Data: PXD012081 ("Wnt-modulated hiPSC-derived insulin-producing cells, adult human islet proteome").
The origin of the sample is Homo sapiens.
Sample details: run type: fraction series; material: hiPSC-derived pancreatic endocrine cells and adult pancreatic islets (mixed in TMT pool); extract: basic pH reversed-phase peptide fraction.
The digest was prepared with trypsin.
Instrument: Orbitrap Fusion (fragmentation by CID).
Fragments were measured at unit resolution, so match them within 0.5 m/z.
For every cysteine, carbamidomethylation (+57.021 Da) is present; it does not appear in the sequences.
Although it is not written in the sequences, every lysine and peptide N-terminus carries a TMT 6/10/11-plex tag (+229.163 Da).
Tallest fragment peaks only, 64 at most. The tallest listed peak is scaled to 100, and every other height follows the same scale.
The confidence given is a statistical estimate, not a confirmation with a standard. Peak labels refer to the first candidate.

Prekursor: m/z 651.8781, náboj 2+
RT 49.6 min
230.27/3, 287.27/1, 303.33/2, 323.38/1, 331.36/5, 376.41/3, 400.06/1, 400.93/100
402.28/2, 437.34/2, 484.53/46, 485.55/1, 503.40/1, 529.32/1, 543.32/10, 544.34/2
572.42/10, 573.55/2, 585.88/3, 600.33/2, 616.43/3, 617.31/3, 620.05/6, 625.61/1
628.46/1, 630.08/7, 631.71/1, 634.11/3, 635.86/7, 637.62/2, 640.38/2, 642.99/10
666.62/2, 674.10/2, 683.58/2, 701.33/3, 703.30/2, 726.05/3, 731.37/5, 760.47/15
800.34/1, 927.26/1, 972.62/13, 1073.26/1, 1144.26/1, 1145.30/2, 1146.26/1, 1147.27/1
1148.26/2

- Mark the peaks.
  y5 at 760.47; y7 at 972.62; p-H2O²⁺ at 642.99; b3 at 543.32; y3 at 572.42; b5 at 731.37; b1 at 331.36; y1 at 376.41; y3 iso1 at 573.55; b4 at 600.33; b3 iso1 at 544.34

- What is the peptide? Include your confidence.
  TPDGMPVK (95%)

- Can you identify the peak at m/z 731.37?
  m/z 731.37 is labelled b5, which refers to the first 5 residues (TPDGM), charge 1+.

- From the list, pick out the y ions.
  y1, y3, y5 and y7.

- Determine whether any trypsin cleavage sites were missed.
  Zero missed sites.

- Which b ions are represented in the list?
  b1, b3, b4 and b5.